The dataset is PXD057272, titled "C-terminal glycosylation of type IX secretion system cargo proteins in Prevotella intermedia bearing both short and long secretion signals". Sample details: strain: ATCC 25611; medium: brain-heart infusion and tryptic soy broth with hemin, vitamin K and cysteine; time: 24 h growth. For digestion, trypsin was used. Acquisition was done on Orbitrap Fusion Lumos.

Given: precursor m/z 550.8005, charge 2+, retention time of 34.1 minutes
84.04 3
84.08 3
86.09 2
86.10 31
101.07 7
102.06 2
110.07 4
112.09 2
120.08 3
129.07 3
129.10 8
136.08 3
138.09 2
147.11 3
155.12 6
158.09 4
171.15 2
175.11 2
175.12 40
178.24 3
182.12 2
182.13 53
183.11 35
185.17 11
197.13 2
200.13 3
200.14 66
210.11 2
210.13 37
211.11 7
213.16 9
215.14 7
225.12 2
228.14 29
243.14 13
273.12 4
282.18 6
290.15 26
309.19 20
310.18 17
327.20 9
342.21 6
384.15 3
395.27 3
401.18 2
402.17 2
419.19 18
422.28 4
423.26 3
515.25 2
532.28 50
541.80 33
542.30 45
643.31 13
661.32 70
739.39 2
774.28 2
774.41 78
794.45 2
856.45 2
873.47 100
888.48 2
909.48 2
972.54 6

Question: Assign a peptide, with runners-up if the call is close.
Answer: QVVLEIEDR, probability 99%

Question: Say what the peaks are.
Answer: 873.47 y7, 774.41 y6, 661.32 y5, 200.14 a2, 532.28 y4, 175.12 y1, 210.13 b2-H2O, 541.80 p-H2O^2, 86.10 Imm-L/I, 228.14 b2, 290.15 y2, 309.19 b3-H2O, 419.19 y3, 310.18 b3-NH3, 243.14 internal LE, 643.31 y5-H2O, 185.17 internal VL-CO, 213.16 internal VL, 327.20 b3, 211.11 b2-NH3, 101.07 a1, 215.14 internal LE-CO, 972.54 y8, 342.21 internal VLE, 273.12 y2-NH3, 422.28 b4-H2O, 158.09 y1-NH3, 84.04 Imm-E-H2O, 423.26 b4-NH3, 402.17 y3-NH3, 515.25 y4-NH3, 112.09 Imm-R-NH3, 102.06 Imm-E, 225.12 internal LE-H2O, 856.45 y7-NH3, 401.18 y3-H2O

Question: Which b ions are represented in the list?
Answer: b2 and b3.

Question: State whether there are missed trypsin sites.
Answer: None were missed.

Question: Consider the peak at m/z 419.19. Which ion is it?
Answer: The peak at m/z 419.19 is the ion y3, which here means the last 3 residues (EDR), charge 1+.

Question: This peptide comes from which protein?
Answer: Cytidine deaminase (cdd, A0AAJ3RJ42), residues 130 to 138 (not unique: other genes encoding it, 2).